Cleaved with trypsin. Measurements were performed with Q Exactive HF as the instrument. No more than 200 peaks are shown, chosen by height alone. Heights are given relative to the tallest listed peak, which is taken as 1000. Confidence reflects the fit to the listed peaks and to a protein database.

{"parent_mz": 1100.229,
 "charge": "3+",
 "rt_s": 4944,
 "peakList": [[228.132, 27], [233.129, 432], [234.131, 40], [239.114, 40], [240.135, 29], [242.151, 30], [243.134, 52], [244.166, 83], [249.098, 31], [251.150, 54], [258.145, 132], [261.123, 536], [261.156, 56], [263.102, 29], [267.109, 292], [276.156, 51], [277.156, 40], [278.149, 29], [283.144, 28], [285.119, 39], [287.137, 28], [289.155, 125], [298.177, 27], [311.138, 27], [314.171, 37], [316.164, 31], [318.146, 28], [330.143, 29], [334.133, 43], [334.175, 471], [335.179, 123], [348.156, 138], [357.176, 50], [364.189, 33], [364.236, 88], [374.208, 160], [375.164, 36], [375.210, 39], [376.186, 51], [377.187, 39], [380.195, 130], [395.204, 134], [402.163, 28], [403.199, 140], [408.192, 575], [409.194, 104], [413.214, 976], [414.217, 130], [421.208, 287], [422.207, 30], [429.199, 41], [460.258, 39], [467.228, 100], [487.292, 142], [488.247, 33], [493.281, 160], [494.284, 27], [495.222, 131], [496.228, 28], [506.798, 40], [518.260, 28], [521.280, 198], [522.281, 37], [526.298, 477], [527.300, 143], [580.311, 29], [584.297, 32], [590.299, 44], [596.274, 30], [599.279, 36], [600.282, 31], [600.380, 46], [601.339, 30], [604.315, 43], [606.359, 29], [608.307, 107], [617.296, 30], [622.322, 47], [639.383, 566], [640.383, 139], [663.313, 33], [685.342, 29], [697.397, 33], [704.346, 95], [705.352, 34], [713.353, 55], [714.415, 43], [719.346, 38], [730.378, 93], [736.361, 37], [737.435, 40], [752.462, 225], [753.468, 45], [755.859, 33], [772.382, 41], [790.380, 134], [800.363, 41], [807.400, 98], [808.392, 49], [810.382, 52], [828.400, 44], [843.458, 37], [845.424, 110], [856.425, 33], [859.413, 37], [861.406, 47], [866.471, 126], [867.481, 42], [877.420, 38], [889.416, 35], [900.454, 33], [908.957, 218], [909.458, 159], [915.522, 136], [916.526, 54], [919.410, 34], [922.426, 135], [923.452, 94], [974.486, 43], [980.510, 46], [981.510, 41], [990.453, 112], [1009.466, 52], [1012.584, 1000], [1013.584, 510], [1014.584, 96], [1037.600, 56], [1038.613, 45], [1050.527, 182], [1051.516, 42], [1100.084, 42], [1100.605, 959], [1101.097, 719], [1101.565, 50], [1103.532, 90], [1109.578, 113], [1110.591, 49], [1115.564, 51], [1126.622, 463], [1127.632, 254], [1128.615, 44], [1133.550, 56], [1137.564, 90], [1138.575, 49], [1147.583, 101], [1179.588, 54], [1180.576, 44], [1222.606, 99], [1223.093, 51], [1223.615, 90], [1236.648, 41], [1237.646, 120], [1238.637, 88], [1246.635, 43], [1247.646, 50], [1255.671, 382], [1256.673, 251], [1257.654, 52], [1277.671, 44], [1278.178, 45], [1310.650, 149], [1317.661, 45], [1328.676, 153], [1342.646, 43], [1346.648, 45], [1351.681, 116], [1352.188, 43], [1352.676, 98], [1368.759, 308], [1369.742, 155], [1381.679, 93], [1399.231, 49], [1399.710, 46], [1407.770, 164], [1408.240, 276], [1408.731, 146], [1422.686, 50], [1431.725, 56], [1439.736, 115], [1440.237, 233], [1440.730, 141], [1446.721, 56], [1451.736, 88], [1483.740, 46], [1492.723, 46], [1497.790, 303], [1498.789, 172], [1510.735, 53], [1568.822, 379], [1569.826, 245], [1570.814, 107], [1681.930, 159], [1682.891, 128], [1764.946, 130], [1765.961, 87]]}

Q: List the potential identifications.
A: GYLSPYFITNADKM(+15.99)IAELENPYILIHEK
ID confidence: firm, 99%

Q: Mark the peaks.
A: 276.156 y2; 413.214 y3; 526.298 y4; 639.383 y5; 752.462 y6; 915.522 y7; 1012.584 y8; 506.798 y8++; 1126.622 y9; 1255.671 y10; 1368.759 y11; 1497.790 y12; 1568.822 y13; 1681.930 y14; 1179.588 y20++; 1439.736 y24++; 334.175 b3; 421.208 b4; 518.260 b5; 828.400 b7; 1342.646 b12; 258.145 y2-H2O; 395.204 y3-H2O; 1237.646 y10-H2O; 1764.946 y15-CH4SO; 316.164 b3-H2O; 403.199 b4-H2O; 663.313 b6-H2O; 810.382 b7-H2O; 923.452 b8-H2O; 233.129 internal-PY-CO; 239.114 internal-HE-CO; 243.134 internal-EL; 249.098 internal-HE-H2O; 251.150 internal-IH; 261.123 internal-PY; 267.109 internal-HE; 277.156 internal-YL; 283.144 internal-YF-CO; 287.137 internal-TNA; 298.177 internal-LSP; 311.138 internal-YF; 314.171 internal-IAE; 330.143 internal-SPY-H2O; 348.156 internal-SPY; 357.176 internal-LEN; 364.189 internal-YLS; 364.236 internal-LIH; 374.208 internal-PYI; 375.164 internal-NPY; 380.195 internal-IHE; 402.163 internal-TNAD; 408.192 internal-PYF; 460.258 internal-KM(+15.99)IA; 487.292 internal-PYIL; 488.247 internal-NPYI; 495.222 internal-SPYF; 622.322 internal-PYFIT; 736.361 internal-PYFITN; 737.435 internal-PYILIH; 234.131 internal-PY-CO iso1; 335.179 b3 iso1; 375.210 internal-PYI iso1; 409.194 internal-PYF iso1; 414.217 y3 iso1; 422.207 b4 iso1; 496.228 internal-SPYF iso1; 527.300 y4 iso1; 640.383 y5 iso1; 753.468 y6 iso1; 916.526 y7 iso1; 1013.584 y8 iso1; 1014.584 y8 iso2; 1127.632 y9 iso1; 1256.673 y10 iso1; 1440.237 y24++ iso1; 1440.730 y24++ iso2; 1498.789 y12 iso1; 1569.826 y13 iso1; 1765.961 y15-CH4SO iso1

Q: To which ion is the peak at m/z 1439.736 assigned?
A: The peak at m/z 1439.736 is y24++: the last 24 residues (PYFITNADKMIAELENPYILIHEK), charge 2+.